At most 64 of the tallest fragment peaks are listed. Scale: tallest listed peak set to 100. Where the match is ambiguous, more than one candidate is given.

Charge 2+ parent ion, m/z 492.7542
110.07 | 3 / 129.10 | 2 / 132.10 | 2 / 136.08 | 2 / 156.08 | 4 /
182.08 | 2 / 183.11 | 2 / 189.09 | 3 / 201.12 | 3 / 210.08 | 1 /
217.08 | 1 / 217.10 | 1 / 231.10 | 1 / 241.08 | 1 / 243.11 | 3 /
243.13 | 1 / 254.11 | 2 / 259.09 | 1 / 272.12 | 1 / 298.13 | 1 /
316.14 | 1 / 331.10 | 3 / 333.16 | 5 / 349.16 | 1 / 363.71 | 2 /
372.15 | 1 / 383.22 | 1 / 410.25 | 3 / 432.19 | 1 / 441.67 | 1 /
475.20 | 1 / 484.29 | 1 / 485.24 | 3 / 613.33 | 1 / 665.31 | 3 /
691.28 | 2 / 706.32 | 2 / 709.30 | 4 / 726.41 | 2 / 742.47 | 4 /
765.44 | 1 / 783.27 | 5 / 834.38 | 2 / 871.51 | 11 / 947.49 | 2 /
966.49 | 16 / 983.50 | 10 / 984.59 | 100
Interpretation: EELKLESH (fairly confident, 90%)
PTMs: none | Formula: C42H69N11O16 | Monoisotopic mass: 983.4924 Da | Mass error: +1.5 ppm | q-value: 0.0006 | Order not shown by the fragments: none
What each peak is:
110.07 | 3 = Imm-H / 129.10 | 2 = unknown / 132.10 | 2 = unknown / 136.08 | 2 = unknown / 156.08 | 4 = y1+ /
182.08 | 2 = unknown / 183.11 | 2 = unknown / 189.09 | 3 = unknown / 201.12 | 3 = unknown / 210.08 | 1 = unknown /
217.08 | 1 = unknown / 217.10 | 1 = unknown / 231.10 | 1 = a2+ / 241.08 | 1 = b2-H2O+ / 243.11 | 3 = y2+ /
243.13 | 1 = unknown / 254.11 | 2 = unknown / 259.09 | 1 = b2+ / 272.12 | 1 = unknown / 298.13 | 1 = unknown /
316.14 | 1 = unknown / 331.10 | 3 = unknown / 333.16 | 5 = unknown / 349.16 | 1 = unknown / 363.71 | 2 = y6++ /
372.15 | 1 = y3+ / 383.22 | 1 = unknown / 410.25 | 3 = unknown / 432.19 | 1 = unknown / 441.67 | 1 = unknown /
475.20 | 1 = unknown / 484.29 | 1 = unknown / 485.24 | 3 = y4+ / 613.33 | 1 = y5+ / 665.31 | 3 = unknown /
691.28 | 2 = unknown / 706.32 | 2 = unknown / 709.30 | 4 = unknown / 726.41 | 2 = y6+ / 742.47 | 4 = unknown /
765.44 | 1 = unknown / 783.27 | 5 = unknown / 834.38 | 2 = unknown / 871.51 | 11 = unknown / 947.49 | 2 = unknown /
966.49 | 16 = unknown / 983.50 | 10 = unknown / 984.59 | 100 = unknown

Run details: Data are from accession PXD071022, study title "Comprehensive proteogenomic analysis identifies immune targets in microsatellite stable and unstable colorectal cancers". The sample derives from Homo sapiens. Sample conditions: material: primary tumor tissue (large intestine); clinical group: colorectal adenocarcinoma; extract: HLA class I peptides (W6/32 immunoprecipitation). No protease step here; the peptides were measured undigested. Instrument of acquisition: Orbitrap Ascend.